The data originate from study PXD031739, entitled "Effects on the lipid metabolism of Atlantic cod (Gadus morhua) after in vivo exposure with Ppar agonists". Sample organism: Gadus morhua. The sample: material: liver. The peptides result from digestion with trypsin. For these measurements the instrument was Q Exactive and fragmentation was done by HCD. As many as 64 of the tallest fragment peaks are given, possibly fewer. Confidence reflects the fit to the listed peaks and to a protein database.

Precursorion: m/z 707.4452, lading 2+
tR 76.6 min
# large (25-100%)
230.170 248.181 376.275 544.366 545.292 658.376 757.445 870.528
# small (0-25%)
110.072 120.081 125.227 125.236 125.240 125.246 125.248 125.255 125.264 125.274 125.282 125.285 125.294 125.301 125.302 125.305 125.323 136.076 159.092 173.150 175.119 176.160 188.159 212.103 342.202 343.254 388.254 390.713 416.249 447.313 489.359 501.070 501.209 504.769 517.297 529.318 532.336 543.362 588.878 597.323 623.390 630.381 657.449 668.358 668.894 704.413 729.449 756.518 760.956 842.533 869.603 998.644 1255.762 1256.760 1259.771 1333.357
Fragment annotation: y1 (376.275); y2 (447.313); y3 (544.366); y4 (657.449); y5 (756.518); y6 (869.603); y7 (998.644); b1 (416.249); b2 (545.292); b3 (658.376); b4 (757.445); b5 (870.528); a1 (388.254); a2 (517.297); a3 (630.381); a4 (729.449); a5 (842.533); internal ELV (342.202); immonium W (159.092); tag ion (230.170)
First choice: [TMT6plex]-WELVIPAK[TMT6plex]
Match probability: 99%
Elemental formula: C63[13C]8H114N12[15N]2O15 | Precursor mass error: -2.7 ppm | Share of listed intensity explained: 66% | Bonds covered: 7 of 7 | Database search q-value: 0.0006 | Protein match: 1,4-alpha-glucan branching enzyme (gbe1b, A0A8C5FTA8) | Residues: 121-128 | Protein's organism: Gadus morhua | Order not shown by the fragments: none